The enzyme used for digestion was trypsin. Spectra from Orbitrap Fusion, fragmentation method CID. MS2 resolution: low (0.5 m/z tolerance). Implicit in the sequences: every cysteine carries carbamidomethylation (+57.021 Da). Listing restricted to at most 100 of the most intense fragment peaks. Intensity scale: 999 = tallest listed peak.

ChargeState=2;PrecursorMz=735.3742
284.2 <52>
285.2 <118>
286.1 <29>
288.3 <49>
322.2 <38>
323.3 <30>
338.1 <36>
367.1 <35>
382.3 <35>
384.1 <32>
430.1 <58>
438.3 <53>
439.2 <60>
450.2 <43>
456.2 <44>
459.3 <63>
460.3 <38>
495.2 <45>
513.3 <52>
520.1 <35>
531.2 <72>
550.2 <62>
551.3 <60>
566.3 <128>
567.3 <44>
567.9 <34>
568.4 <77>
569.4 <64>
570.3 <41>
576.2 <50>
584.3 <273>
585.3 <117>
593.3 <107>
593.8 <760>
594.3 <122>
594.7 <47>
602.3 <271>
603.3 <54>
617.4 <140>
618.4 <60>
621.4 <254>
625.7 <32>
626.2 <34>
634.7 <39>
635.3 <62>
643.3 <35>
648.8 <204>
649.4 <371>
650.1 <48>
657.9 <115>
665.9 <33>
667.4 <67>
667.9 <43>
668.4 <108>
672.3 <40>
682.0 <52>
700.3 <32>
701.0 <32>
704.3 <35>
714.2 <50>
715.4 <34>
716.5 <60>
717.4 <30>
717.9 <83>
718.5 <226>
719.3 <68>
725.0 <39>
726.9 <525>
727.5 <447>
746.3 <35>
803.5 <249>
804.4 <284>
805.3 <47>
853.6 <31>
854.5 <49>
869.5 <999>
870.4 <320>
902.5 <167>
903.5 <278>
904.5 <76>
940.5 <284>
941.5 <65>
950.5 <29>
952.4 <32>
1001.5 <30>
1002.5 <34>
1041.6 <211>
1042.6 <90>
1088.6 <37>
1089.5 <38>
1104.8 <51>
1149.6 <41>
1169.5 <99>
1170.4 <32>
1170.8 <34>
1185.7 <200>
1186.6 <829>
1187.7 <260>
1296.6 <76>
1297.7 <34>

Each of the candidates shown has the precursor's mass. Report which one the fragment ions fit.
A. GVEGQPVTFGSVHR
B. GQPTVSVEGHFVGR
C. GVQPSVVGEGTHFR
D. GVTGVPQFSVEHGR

Choice C (GVQPSVVGEGTHFR). Tally of matched b and y ions: 6 for A, 6 for B, 15 for C and 0 for D.

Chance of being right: 99%
Annotation: b(3) 285.2 | y(2) 322.2 | b(4) 382.3 | y(3) 459.3 | b(6)-H2O 550.2 | b(6) 568.4 | y(11)-H2O^2 584.3 | y(11)^2 593.3 | y(5) 617.4 | y(5)+i 618.4 | b(7)-H2O 649.4 | b(7) 667.4 | y(6) 746.3 | y(7) 803.5 | b(9) 853.6 | y(8) 902.5 | y(9) 1001.5 | y(10) 1088.6 | y(11) 1185.7 | y(12)-NH3 1296.6 | y(12)-NH3+i 1297.7